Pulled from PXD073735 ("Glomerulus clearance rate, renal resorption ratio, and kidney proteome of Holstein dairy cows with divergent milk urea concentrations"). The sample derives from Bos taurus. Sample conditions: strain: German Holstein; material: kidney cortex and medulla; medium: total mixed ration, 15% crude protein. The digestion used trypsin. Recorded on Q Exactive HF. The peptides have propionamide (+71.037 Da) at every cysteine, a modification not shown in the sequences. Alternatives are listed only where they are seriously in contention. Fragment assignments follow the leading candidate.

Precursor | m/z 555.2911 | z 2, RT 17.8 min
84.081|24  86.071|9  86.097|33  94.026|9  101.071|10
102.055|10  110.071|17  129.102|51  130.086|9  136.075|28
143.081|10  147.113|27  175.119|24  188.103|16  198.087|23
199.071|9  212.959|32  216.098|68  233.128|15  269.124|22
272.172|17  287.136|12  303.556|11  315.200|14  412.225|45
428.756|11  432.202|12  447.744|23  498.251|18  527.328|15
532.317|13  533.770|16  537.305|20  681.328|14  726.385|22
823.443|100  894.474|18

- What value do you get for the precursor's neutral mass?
  The expression (m/z − 1.00728) × 2 evaluates to 1108.568 Da.

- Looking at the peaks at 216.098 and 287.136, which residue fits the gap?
  Difference 71.038, in line with alanine (A) (residue mass 71.037).

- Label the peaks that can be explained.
  823.44 y6 | 216.10 b2 | 412.23 y6^2 | 136.08 Imm-Y | 175.12 y1 | 84.08 Imm-K-NH3 | 198.09 b2-H2O | 447.74 y7^2 | 726.39 y5 | 269.12 b3-H2O | 894.47 y7 | 272.17 y2 | 188.10 a2 | 287.14 b3 | 199.07 b2-NH3

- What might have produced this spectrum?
  #1 NTAPYKYPR (confidence 99%)

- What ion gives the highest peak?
  The peak at m/z 823.443 is the ion y6, which here means the last 6 residues (PYKYPR), charge 1+.